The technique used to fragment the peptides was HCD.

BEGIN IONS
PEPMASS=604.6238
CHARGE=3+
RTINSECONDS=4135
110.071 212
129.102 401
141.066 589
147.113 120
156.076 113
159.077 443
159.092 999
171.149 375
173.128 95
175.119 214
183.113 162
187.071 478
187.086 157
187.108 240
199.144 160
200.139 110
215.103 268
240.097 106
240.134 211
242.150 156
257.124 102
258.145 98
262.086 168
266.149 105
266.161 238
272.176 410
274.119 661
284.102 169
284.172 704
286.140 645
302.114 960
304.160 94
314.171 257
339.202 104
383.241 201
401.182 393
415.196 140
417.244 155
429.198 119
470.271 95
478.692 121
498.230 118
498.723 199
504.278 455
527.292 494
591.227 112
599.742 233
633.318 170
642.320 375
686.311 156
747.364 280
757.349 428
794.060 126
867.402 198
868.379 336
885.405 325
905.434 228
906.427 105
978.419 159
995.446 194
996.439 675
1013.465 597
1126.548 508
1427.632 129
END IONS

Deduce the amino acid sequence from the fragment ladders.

The 3+ precursor ion, m/z 604.6238, has neutral mass 1810.850 Da.

We read the y series from the C-terminus, starting from water plus a proton (19.018):
y1 147.113: +128.095 = K
y2 284.172: +137.059 = H
y3 383.241: +99.069 = V
y4 470.271: +87.030 = S
y5 527.292: +57.021 = G
y6 642.320: +115.028 = D
y7 757.349: +115.029 = D
y8 885.405: +128.056 = Q
y9 1013.465: +128.060 = Q
y10 1126.548: +113.083 = L/I
Last y ion to whole peptide (MH+): 685.31 = a gap of unknown composition

Starting from a proton (1.007), the b series reads from the N-terminus:
b(n) 187.071: +186.064 = a gap that may be W, or A + D, or E + G (this step gives no order)
b(n) 286.140: +99.069 = V
b(n) 686.311: +400.171 = a gap of unknown composition

Putting the steps together: [gap 186.064]V[gap 400.171]LQQDDGSVHK. This is not a full sequence. I and L are not distinguished.

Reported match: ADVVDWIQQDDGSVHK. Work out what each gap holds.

The gap of 186.064 is AD, calculated 186.064.
The gap of 400.171 is VDW, calculated 400.175.
Total: 1810.849 Da calculated, 1810.850 Da from the precursor.

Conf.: 99%
Peak labels: 159.09 = immonium W, 302.11 = internal-DW, 284.17 = y2, 996.44 = y9-NH3, 274.12 = internal-DW-CO, 286.14 = b3, 1013.47 = y9, 1126.55 = y10, 527.29 = y5, 187.07 = b2, 159.08 = a2, 757.35 = y7, 129.10 = y1-H2O, 401.18 = internal-VDW, 171.15 = internal-VV-CO, 642.32 = y6, 868.38 = y8-NH3, 885.41 = y8, 215.10 = internal-DV, 314.17 = internal-DVV, 187.11 = internal-SV, 266.16 = y2-H2O, 110.07 = immonium H, 383.24 = y3, 498.72 = y9-NH3++, 867.40 = y8-H2O, 995.45 = y9-H2O, 199.14 = internal-VV, 242.15 = internal-IQ, 686.31 = b6, 415.20 = internal-DWI, 147.11 = y1, 429.20 = internal-DVVD, 498.23 = y9-H2O++, 906.43 = precursor++, 257.12 = internal-QQ, 258.15 = a3, 470.27 = y4